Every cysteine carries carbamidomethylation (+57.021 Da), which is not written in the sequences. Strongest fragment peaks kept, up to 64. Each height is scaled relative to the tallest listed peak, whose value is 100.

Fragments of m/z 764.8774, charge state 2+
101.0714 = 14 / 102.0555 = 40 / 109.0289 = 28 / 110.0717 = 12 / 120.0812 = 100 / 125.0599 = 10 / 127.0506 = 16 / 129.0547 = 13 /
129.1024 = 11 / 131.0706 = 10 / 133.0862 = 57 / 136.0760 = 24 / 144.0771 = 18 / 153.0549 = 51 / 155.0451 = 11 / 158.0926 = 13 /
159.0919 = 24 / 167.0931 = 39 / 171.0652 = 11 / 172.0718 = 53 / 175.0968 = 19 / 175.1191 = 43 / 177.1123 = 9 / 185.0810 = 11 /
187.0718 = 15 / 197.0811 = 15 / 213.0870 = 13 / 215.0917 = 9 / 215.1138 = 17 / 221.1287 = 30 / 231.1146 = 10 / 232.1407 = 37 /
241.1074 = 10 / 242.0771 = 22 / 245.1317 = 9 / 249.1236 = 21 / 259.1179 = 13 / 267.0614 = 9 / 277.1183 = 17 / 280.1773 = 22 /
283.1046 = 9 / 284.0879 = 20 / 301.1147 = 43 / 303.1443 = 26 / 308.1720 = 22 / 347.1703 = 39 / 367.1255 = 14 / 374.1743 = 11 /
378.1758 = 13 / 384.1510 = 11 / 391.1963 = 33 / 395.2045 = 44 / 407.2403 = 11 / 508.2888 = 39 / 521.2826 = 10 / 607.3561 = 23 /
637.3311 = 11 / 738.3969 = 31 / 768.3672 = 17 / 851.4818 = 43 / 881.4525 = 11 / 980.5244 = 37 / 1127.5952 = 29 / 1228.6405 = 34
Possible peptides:
* NGETFQ(deam)LMVLYGR (almost certain)
Elemental formula: C68H105N17O21S
Calculated mass: 1527.7392 Da
Error: +0.7 ppm
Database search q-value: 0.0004
Order not fixed by the main ion series: N1-G2
Annotation: 102.0555 -> E immonium, 120.0812 -> F immonium, 136.0760 -> Y immonium, 144.0771 -> a_2, 155.0451 -> b_2-NH3, 158.0926 -> y_1-NH3, 172.0718 -> b_2, 175.1191 -> y_1, 187.0718 -> internal GE, 215.1138 -> y_2-NH3, 221.1287 -> internal TF-CO, 231.1146 -> internal MV, 232.1407 -> y_2, 245.1317 -> internal LM, 249.1236 -> internal TF, 277.1183 -> internal FQ(deam), 283.1046 -> b_3-H2O, 284.0879 -> b_3-NH3, 301.1147 -> b_3, 374.1743 -> internal Q(deam)LM, 378.1758 -> y_3-NH3, 384.1510 -> b_4-H2O, 395.2045 -> y_3, 508.2888 -> y_4, 607.3561 -> y_5, 738.3969 -> y_6, 851.4818 -> y_7, 980.5244 -> y_8, 1127.5952 -> y_9, 1228.6405 -> y_10

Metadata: The analysed material came from Rattus norvegicus. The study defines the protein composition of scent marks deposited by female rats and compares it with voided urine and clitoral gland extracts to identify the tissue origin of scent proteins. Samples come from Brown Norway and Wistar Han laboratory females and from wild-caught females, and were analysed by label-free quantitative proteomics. The peptides result from digestion with trypsin.